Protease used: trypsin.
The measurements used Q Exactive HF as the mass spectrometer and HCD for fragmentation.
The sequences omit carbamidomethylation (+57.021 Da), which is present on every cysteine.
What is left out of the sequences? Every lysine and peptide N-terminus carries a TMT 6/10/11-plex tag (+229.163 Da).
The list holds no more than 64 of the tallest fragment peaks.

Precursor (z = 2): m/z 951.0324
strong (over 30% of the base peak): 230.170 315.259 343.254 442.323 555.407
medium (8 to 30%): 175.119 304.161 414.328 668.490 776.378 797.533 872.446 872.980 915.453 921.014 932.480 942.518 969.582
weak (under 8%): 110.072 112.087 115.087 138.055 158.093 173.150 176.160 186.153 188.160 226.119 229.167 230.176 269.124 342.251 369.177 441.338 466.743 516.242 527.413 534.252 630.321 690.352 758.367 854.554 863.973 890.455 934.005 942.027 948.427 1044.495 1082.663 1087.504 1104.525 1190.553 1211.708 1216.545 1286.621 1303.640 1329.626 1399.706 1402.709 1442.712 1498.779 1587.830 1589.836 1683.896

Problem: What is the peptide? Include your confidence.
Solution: LVIIEGDLERTEER, probability 99%

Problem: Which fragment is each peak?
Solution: 112.087 is imm. R-NH3, 158.093 is y1-NH3, 175.119 is y1, 230.170 is tag ion, 304.161 is y2, 315.259 is a1, 343.254 is b1, 414.328 is a2, 442.323 is b2, 466.743 is y7++, 516.242 is y4-H2O, 527.413 is a3, 534.252 is y4, 555.407 is b3, 668.490 is b4, 690.352 is y5, 797.533 is b5, 854.554 is b6, 863.973 is b13++, 915.453 is y7-NH3, 932.480 is y7, 942.027 is precursor-H2O++, 942.518 is precursor-NH3++, 969.582 is b7, 1082.663 is b8, 1087.504 is y9-NH3, 1104.525 is y9, 1211.708 is b9, 1216.545 is y10-NH3, 1329.626 is y11-NH3, 1442.712 is y12-NH3

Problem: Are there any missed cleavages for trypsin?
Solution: No cut occurred after R10, so the count is 1.

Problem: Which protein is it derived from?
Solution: Tropomyosin alpha-3 chain (TPM3, P06753), residues 170 to 183.